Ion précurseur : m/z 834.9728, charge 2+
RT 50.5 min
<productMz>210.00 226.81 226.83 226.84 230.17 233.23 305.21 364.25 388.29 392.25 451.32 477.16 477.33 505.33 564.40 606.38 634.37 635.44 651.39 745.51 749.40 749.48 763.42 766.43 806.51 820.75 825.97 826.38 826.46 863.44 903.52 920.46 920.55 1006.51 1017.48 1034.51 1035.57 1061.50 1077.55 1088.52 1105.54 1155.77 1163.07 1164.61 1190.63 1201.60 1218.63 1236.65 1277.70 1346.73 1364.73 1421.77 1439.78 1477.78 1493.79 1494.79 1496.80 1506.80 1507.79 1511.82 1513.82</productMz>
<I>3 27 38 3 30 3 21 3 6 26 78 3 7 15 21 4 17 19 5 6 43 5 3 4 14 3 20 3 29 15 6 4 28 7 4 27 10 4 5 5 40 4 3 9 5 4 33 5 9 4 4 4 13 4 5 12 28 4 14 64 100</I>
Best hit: (tmtpro)-SLEDNGNAIK(tmtpro)
Chance of being right: 0.99
Runners-up: none
Mods: a TMTpro tag on the N-terminus and a TMTpro tag on K10 | Precursor error: -1.7 ppm | Bonds covered: 9 of 9 | Taxon: Bdellovibrio bacteriovorus | Stretches of unproven order: none
Annotation:
* 305.21 = cleaved tag
* 364.25 = a1+
* 392.25 = b1+
* 451.32 = y1+
* 477.33 = a2+
* 505.33 = b2+
* 564.40 = y2+
* 606.38 = a3+
* 634.37 = b3+
* 635.44 = y3+
* 749.40 = b4+
* 749.48 = y4+
* 806.51 = y5+
* 825.97 = precursor-H2O++
* 826.46 = precursor-NH3++
* 863.44 = b5+
* 903.52 = y6-NH3+
* 920.46 = b6+
* 920.55 = y6+
* 1006.51 = a7+
* 1017.48 = b7-NH3+
* 1034.51 = b7+
* 1035.57 = y7+
* 1077.55 = a8+
* 1088.52 = b8-NH3+
* 1105.54 = b8+
* 1164.61 = y8+
* 1190.63 = a9+
* 1201.60 = b9-NH3+
* 1218.63 = b9+
* 1277.70 = y9+

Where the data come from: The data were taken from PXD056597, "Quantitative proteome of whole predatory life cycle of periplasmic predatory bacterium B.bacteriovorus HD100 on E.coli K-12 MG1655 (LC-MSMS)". Sample species: Bdellovibrio bacteriovorus HD100. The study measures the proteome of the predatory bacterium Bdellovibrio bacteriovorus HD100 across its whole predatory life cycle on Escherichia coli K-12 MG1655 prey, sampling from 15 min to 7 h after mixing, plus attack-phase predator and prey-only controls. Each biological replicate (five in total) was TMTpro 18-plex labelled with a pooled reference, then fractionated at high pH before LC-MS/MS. Sample conditions: strain: HD100 and K-12 MG1655; material: cell pellet; genotype: wild type; medium: Ca/HEPES buffer. Enzyme: trypsin. Instrument: Orbitrap Fusion Lumos.